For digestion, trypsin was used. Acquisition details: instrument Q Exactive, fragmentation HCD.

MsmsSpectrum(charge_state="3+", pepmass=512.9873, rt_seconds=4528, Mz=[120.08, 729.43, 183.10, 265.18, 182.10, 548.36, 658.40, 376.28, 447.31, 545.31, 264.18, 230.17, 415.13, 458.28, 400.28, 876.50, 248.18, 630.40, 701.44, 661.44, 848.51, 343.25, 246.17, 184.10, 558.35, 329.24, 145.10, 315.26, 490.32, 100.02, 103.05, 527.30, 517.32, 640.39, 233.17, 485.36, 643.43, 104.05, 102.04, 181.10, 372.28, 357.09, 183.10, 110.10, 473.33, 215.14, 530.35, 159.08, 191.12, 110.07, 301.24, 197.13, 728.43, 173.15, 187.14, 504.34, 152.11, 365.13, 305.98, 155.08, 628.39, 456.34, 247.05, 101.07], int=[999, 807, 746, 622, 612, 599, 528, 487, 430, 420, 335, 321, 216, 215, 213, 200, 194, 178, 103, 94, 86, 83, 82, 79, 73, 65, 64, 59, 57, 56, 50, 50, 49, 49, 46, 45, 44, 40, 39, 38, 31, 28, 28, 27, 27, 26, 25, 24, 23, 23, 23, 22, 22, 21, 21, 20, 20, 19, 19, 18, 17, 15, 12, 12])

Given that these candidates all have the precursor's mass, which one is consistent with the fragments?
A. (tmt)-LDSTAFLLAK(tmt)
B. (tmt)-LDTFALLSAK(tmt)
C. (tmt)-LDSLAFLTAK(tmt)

It's C: (tmt)-LDSLAFLTAK(tmt). The matched b and y ions number 5 for A, 4 for B and 10 for C.

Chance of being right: 99%
Assignments:
120.08  imm(F)
187.14  internal LT-CO
197.13  internal LT-H2O
215.14  internal LT
230.17  cleaved tag
315.26  a1+
343.25  b1+
376.28  y1+
447.31  y2+
458.28  b2+
517.32  a3+
527.30  b3-H2O+
530.35  y3-H2O+
545.31  b3+
548.36  y3+
630.40  a4+
640.39  b4-H2O+
643.43  y4-H2O+
658.40  b4+
661.44  y4+
701.44  a5+
729.43  b5+
848.51  a6+
876.50  b6+